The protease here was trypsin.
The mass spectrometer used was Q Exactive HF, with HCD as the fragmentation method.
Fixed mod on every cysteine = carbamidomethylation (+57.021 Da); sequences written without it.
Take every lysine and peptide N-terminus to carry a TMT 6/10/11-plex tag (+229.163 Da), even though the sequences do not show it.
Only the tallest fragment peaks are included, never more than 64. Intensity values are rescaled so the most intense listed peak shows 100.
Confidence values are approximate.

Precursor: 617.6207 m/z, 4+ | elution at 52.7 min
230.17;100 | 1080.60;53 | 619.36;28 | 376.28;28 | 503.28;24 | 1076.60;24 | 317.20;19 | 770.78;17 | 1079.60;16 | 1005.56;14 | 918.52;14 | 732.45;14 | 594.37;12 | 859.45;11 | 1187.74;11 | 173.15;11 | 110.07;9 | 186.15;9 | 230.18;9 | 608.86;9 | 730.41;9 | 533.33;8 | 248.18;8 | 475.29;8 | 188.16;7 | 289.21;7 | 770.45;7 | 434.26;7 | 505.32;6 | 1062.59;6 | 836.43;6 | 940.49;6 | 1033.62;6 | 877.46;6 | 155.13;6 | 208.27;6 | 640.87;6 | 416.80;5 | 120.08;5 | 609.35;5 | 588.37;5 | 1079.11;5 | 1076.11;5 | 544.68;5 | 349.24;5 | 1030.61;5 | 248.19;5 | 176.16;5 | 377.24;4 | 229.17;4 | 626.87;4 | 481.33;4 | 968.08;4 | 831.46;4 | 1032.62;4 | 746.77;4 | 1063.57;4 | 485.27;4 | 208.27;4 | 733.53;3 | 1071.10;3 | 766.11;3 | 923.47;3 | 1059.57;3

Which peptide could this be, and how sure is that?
{"FGVSSESKPEEVKK": "99%"}

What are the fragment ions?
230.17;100 [intact tag] | 1080.60;53 [?] | 619.36;28 [?] | 376.28;28 [y1] | 503.28;24 [?] | 1076.60;24 [?] | 317.20;19 [?] | 770.78;17 [?] | 1079.60;16 [?] | 1005.56;14 [?] | 918.52;14 [?] | 732.45;14 [?] | 594.37;12 [y6(2+)] | 859.45;11 [b12-NH3(2+)] | 1187.74;11 [y6] | 173.15;11 [?] | 110.07;9 [?] | 186.15;9 [?] | 230.18;9 [?] | 608.86;9 [?] | 730.41;9 [?] | 533.33;8 [b3] | 248.18;8 [?] | 475.29;8 [?] | 188.16;7 [?] | 289.21;7 [?] | 770.45;7 [?] | 434.26;7 [b2] | 505.32;6 [?] | 1062.59;6 [?] | 836.43;6 [b6] | 940.49;6 [?] | 1033.62;6 [?] | 877.46;6 [?] | 155.13;6 [?] | 208.27;6 [?] | 640.87;6 [b8(2+)] | 416.80;5 [y3(2+)] | 120.08;5 [F immonium] | 609.35;5 [?] | 588.37;5 [?] | 1079.11;5 [?] | 1076.11;5 [?] | 544.68;5 [y8(3+)] | 349.24;5 [a1] | 1030.61;5 [?] | 248.19;5 [?] | 176.16;5 [?] | 377.24;4 [b1] | 229.17;4 [?] | 626.87;4 [?] | 481.33;4 [y4(2+)] | 968.08;4 [y11(2+)] | 831.46;4 [?] | 1032.62;4 [?] | 746.77;4 [?] | 1063.57;4 [?] | 485.27;4 [?] | 208.27;4 [?] | 733.53;3 [y2] | 1071.10;3 [?] | 766.11;3 [?] | 923.47;3 [b7] | 1059.57;3 [?]

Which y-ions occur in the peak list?
y1, y2, y3, y4, y6, y8 and y11.

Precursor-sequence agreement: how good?
The error is +1.3 ppm, given a calculated m/z of 617.6199.

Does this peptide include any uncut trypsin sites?
Total missed: 1 (after K13).